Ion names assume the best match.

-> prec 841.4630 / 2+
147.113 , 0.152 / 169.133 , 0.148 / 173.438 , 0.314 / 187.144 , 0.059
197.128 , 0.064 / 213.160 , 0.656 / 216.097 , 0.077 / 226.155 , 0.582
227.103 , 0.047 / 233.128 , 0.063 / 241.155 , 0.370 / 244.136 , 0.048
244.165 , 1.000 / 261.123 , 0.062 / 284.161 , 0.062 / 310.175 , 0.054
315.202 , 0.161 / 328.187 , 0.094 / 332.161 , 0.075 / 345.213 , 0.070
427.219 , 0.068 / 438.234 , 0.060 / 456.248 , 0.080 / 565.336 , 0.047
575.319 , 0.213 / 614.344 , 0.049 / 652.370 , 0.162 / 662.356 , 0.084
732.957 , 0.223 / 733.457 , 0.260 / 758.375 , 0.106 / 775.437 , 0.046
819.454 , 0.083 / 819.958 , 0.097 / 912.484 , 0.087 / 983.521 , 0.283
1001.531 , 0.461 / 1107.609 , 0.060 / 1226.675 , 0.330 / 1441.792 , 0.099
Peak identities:
147.113	y1
244.165	y2
315.202	y3
575.319	y5
662.356	y6
775.437	y7
1001.531	y9
1226.675	y11
1441.792	y13
241.155	b2
328.187	b3
456.248	b4
1107.609	b10
226.155	y2-H2O
983.521	y9-H2O
310.175	b3-H2O
438.234	b4-H2O
213.160	a2
216.097	int SQ
227.103	int PE
233.128	int PY-CO
261.123	int PY
332.161	int PYA
427.219	int PELS
565.336	int PKPEL
652.370	int PKPELS
Likeliest peptide: (+26)-TISQPKPELSPYAPK
P(correct): 85%
Lower-ranked matches: other, probability 15%
Modified residues: an acetaldehyde adduct on the N-terminus
Intensity explained: 76%
Bond coverage: 10 of 14
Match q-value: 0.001
From protein: Polyribonucleotide nucleotidyltransferase (pnp, Q18BI4)
Taxon: Clostridioides difficile
Observed mass: 1680.911 Da

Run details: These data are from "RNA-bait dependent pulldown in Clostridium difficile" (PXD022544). The sample was obtained from Clostridioides difficile 630. Sample conditions: strain: 630; material: cell lysate; extract: RNA-bait pull-down eluate (streptavidin beads). The digesting enzyme was trypsin. Note that the data were acquired on Orbitrap Fusion with HCD fragmentation.